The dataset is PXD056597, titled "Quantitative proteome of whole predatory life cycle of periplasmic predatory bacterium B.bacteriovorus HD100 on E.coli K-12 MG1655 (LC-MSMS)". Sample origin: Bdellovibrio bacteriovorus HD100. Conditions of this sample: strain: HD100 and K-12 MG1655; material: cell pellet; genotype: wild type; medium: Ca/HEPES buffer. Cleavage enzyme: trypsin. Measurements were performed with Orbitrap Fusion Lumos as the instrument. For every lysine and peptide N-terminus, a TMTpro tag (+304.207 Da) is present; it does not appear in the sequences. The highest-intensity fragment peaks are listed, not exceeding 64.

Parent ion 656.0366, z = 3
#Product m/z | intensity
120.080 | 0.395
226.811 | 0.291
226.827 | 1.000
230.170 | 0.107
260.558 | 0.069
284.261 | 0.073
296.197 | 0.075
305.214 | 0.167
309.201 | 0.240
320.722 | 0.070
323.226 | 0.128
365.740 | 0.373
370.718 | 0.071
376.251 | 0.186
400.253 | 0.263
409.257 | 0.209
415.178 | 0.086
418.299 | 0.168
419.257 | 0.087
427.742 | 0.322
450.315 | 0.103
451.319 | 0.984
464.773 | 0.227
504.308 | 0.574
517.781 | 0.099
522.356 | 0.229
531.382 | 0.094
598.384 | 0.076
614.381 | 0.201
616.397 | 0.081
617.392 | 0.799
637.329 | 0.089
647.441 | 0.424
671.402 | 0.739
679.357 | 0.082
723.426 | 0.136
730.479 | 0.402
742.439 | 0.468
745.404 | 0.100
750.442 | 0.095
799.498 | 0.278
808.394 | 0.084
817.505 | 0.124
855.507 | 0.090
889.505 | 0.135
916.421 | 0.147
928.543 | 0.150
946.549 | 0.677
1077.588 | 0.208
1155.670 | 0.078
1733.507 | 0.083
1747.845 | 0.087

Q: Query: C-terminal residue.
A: K, that is, lysine.

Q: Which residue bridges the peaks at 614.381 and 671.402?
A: Taking the difference yields 57.021, in agreement with glycine (G), residue mass 57.021.

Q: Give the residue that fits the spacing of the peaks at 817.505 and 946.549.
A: The residue mass of glutamate (E) is 129.043, which matches the gap of 129.044.

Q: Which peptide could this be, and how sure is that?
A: AQILSEMFAGYK (confidence 0.99)

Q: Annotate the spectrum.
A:
m/z 451.319: y1
m/z 614.381: y2
m/z 671.402: y3
m/z 742.439: y4
m/z 889.505: y5
m/z 376.251: b1
m/z 504.308: b2
m/z 617.392: b3
m/z 730.479: b4
m/z 817.505: b5
m/z 946.549: b6
m/z 1077.588: b7
m/z 799.498: b5-H2O
m/z 928.543: b6-H2O
m/z 120.080: F immonium
m/z 305.214: intact tag

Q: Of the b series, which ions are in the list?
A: b1, b2, b3, b4, b5, b6 and b7.

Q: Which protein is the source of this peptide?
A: Magnesium transporter MgtE intracellular domain-containing protein (Bd3399, Q6MHY5), residues 248 to 259.

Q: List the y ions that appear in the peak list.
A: y1, y2, y3, y4 and y5.